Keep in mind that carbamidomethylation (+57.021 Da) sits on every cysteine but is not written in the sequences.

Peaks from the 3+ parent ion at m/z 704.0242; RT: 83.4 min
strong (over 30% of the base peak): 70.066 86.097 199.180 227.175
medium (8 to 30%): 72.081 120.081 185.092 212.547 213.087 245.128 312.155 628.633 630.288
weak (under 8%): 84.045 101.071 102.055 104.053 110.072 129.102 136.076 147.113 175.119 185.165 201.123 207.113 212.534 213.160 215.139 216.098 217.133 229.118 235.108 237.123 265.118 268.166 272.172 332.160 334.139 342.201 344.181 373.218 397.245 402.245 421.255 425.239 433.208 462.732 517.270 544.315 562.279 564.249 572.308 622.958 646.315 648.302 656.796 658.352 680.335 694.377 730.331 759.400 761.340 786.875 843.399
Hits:
* LIPDVIFHSQAQDEDQVR | almost certain
PTMs: none
Chemical formula: C92H144N26O31
Explained intensity: 72%
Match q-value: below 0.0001
Protein match: sphingolipid C(9)-methyltransferase (CNAG_01475, J9VT98)
Location: 164-181
Neutral mass: 2109.051 Da
What each peak is:
* 175.12 = y1
* 402.25 = y3
* 517.27 = y4
* 646.32 = y5
* 761.34 = y6
* 656.80 = y11^2+
* 730.33 = y12^2+
* 786.88 = y13^2+
* 628.63 = y16^3+
* 227.18 = b2
* 199.18 = a2
* 185.09 = internal PD-CO
* 185.17 = internal VI-CO
* 213.09 = internal PD
* 213.16 = internal VI
* 216.10 = internal SQ
* 312.16 = internal PDV
* 425.24 = internal IPDV
* 572.31 = internal PDVIF
* 70.07 = immonium P
* 72.08 = immonium V
* 84.05 = immonium E-H2O
* 86.10 = immonium L/I
* 101.07 = immonium Q
* 102.06 = immonium E
* 110.07 = immonium H
* 120.08 = immonium F
Probable second peptide in the scan: FPSTMYSGDFVR [z=2] - b2 245.13, b3 332.16, y3 421.26, b4 433.21, b5 564.25, y6 680.34, y7 843.40

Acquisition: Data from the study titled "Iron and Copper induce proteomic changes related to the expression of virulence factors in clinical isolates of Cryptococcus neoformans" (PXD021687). The sample material stems from Cryptococcus neoformans VNI. Experimental condition: strain: clinical isolate 2807 (VNI); material: cytoplasmic protein extract of yeast cells; medium: minimal medium. Cleaved with trypsin. Instrument: Q Exactive HF.